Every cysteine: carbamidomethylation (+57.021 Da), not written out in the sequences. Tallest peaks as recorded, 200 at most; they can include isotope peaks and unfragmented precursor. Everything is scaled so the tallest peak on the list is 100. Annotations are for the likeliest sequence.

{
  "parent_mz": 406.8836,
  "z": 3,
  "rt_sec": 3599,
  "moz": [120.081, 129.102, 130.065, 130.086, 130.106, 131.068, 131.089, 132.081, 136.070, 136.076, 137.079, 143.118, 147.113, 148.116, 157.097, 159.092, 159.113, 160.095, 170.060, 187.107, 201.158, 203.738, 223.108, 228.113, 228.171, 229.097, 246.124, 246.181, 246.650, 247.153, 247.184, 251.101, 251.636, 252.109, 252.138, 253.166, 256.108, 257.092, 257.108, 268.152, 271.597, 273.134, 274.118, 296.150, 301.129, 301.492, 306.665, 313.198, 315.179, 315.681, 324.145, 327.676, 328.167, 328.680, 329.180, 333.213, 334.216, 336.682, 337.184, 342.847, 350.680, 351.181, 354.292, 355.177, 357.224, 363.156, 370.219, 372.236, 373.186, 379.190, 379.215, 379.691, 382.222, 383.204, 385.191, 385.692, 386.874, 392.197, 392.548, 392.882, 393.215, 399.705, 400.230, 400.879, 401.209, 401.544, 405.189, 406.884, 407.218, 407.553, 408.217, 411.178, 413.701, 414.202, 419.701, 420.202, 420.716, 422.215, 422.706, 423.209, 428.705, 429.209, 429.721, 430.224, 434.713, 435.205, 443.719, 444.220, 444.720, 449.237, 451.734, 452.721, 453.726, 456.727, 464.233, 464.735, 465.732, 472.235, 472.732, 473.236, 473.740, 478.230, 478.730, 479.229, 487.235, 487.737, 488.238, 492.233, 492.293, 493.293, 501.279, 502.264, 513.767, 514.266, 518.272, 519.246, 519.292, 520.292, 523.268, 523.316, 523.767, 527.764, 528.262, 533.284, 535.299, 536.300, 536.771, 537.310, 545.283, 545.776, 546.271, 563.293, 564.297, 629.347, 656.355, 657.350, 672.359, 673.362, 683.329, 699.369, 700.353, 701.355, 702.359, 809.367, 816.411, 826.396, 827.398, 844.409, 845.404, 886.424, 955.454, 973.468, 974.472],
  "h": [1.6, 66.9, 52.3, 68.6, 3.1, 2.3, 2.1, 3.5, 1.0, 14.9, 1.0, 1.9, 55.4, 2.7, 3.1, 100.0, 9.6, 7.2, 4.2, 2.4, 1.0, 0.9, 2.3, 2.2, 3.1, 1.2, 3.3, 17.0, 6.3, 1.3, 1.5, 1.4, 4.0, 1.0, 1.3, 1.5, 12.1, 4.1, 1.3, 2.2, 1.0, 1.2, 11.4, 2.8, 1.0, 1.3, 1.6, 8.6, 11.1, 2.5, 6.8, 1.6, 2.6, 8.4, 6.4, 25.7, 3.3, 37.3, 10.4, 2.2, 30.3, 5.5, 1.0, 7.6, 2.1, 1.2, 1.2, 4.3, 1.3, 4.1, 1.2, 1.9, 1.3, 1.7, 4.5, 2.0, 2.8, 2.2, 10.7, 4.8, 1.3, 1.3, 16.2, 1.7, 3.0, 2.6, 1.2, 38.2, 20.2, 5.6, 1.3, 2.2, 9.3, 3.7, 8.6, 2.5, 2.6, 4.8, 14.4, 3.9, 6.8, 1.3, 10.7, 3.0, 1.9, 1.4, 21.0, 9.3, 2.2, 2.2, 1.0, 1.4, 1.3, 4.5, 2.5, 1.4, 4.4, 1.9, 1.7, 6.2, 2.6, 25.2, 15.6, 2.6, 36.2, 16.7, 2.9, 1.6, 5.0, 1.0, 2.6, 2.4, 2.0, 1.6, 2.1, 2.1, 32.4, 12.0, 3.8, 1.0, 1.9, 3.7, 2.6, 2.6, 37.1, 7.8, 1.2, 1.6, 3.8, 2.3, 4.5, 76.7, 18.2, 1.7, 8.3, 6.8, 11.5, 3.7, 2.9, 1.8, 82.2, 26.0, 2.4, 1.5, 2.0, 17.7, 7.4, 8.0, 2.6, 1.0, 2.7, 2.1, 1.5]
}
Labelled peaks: 147.113 y1+ +K, 246.181 y2+ +V, 333.213 y3+ +S, 519.292 y4+ +W, 656.355 y5+ +H, 328.680 y5++, 157.097 b1+ +(+43.01)-L, 313.198 b2+ +R, 400.230 b3+ +S, 563.293 b4+ +Y, 700.353 b5+ +H, 350.680 b5++, 886.424 b6+ +W, 443.719 b6++, 973.468 b7+ +S, 487.235 b7++, 536.771 b8++ +V, 130.086 y1-NH3+, 228.171 y2-H2O+, 501.279 y4-H2O+, 502.264 y4-NH3+, 251.636 y4-NH3++, 523.268 y8-NH3++, 382.222 b3-H2O+, 383.204 b3-NH3+, 545.283 b4-H2O+, 546.271 b4-NH3+, 683.329 b5-NH3+, 434.713 b6-H2O++, 435.205 b6-NH3++, 955.454 b7-H2O+, 478.230 b7-H2O++, 527.764 b8-H2O++, 129.102 a1+, 372.236 a3+, 535.299 a4+, 672.359 a5+, 400.879 parent-H2O+++, 401.209 parent-NH3+++, 406.884 parent+++, 159.113 int(SV-CO), 187.107 int(SV), 223.108 int(SY-CO), 246.124 int(WS-CO), 251.101 int(SY), 256.108 int(WS-H2O), 273.134 int(YH-CO), 274.118 int(WS), 296.150 int(HW-CO), 301.129 int(YH), 324.145 int(HW), 355.177 int(WSV-H2O), 373.186 int(WSV), 411.178 int(HWS), 136.076 imm. Y, 159.092 imm. W, 130.106 a1+ iso1, 131.089 y1-NH3+ iso1, 137.079 imm. Y iso1, 148.116 y1+ iso1, 160.095 imm. W iso1, 247.184 y2+ iso1, 252.138 y4-NH3++ iso1, 257.108 int(WS-H2O) iso1, 329.180 y5++ iso1, 334.216 y3+ iso1, 351.181 b5++ iso1, 401.544 parent-NH3+++ iso1, 407.218 parent+++ iso1, 407.553 parent+++ iso2, 444.220 b6++ iso1, 444.720 b6++ iso2, 478.730 b7-H2O++ iso1, 479.229 b7-H2O++ iso2, 487.737 b7++ iso1, 488.238 b7++ iso2, 520.292 y4+ iso1, 523.767 y8-NH3++ iso1, 528.262 b8-H2O++ iso1, 536.300 a4+ iso1, 564.297 b4+ iso1, 673.362 a5+ iso1, 701.355 b5+ iso1, 702.359 b5+ iso2, 974.472 b7+ iso1
ID: (+43.01)-LRSYHWSVK, fairly high, 90%
Calculated mass: 1217.6305 Da
Backbone bonds with an ion: 8 of 8
From protein: Ribosomal protein L37 (LOC113502613, A0A7E5WH61)
Order taken from the database: none

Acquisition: Derived from Trichoplusia ni. Recorded for this sample: strain: High Five cells; material: purified recombinant human UBR4/KCMF1/CALM1 complex with copurified insect proteins; extract: HisTrap affinity and size-exclusion purification. Digestion protease: trypsin. How were the spectra acquired? On Orbitrap Exploris 480, using HCD.